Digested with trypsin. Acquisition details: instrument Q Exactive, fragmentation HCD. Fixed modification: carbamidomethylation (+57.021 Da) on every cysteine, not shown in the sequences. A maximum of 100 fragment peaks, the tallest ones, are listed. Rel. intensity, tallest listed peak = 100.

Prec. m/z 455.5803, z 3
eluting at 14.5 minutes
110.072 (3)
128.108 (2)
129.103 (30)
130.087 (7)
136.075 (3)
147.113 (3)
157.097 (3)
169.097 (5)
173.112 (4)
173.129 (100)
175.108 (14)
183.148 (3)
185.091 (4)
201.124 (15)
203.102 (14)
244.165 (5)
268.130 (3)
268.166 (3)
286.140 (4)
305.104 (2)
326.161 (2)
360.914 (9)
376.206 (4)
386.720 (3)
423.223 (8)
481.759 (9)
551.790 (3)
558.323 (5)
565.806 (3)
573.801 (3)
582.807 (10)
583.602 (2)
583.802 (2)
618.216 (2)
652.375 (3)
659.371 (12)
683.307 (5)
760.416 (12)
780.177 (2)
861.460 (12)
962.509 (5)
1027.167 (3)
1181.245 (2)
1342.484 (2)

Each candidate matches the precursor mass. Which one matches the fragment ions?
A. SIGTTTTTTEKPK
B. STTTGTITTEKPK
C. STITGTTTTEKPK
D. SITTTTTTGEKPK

Best fit: D

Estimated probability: 0.99
Fragment ions: a_2 173.13, y_1-H2O 129.10, b_2 201.12, int TT 203.10, int TT-CO 175.11, y_7 760.42, y_8 861.46, y_6 659.37, y_11^2+ 582.81, y_9^2+ 481.76, y_1-NH3 130.09, y_5 558.32, y_2 244.17, y_9 962.51, int TT-H2O 185.09, y_1 147.11, y_11-H2O^2+ 573.80